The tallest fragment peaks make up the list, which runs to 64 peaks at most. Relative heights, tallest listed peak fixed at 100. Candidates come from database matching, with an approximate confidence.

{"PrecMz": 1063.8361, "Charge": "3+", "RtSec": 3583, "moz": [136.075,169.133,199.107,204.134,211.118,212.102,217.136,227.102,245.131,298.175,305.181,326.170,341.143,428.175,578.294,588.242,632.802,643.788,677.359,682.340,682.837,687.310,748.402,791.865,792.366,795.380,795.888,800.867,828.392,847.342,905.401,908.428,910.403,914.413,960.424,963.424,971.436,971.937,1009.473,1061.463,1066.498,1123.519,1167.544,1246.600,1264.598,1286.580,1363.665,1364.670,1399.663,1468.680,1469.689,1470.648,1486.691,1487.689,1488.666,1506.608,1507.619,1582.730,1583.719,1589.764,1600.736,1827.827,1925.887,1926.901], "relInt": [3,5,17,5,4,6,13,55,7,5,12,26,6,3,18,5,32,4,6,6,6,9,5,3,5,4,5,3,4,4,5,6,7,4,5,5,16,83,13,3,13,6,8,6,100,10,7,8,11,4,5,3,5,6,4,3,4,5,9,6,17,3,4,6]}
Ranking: {"IMEDANVHVNYLSNPEVPTGTC(cam)AVC(cam)ITGK": 0.99}
PTMs: carbamidomethylation on C22 and carbamidomethylation on C25 | Formula: C135H217N37O46S3 | Calculated mass: 3188.4941 Da | Precursor mass error: -2.4 ppm | Share of listed intensity explained: 76% | Backbone bonds with an ion: 18 of 28 | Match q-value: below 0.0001 | Protein: Adenosine kinase (LOC116298541, A0A6P8IBL1) | Order not shown by the fragments: I1-M2, E3-H8, P15-E16, G20-T21, C25-I26, G28-K29
Identified fragments: 1264.598 is y12, 227.102 is internal PE, 632.802 is y12(2+), 326.170 is internal PEV, 578.294 is y5, 1600.736 is b14, 199.107 is internal PT, 1009.473 is b9, 1066.498 is y10, 217.136 is a2, 305.181 is y3, 1399.663 is b12, 1286.580 is b11, 1583.719 is b14-NH3, 1364.670 is y13 13C, 1167.544 is y11, 245.131 is b2, 1363.665 is y13, 910.403 is b8, 677.359 is y6, 1123.519 is b10, 1926.901 is b17 13C, 908.428 is y8, 212.102 is internal NP, 682.837 is y13(2+) 13C, 682.340 is y13(2+), 341.143 is internal NPE, 1487.689 is b13 13C, 1589.764 is y15, 748.402 is y7, 298.175 is internal VPT, 204.134 is y2, 1469.689 is b13-H2O 13C, 795.888 is y15(2+) 13C, 1582.730 is b14-H2O, 1486.691 is b13, 792.366 is b14-NH3(2+), 905.401 is b16-NH3(2+), 588.242 is internal PTGTC(cam)A, 643.788 is b11(2+), 1925.887 is b17, 795.380 is y15(2+), 1468.680 is b13-H2O, 428.175 is internal SNPE, 800.867 is b14(2+), 136.075 is imm(Y), 791.865 is b14-H2O(2+)

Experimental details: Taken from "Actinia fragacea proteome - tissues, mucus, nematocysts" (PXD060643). Derived from Actinia fragacea. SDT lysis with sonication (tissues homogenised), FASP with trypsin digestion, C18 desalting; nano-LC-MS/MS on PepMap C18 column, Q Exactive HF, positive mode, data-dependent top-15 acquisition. Sample details: material: nematocysts; extract: SDT buffer protein extract, trypsin digest. Proteins were proteolysed with trypsin. Instrument for these spectra: Q Exactive HF.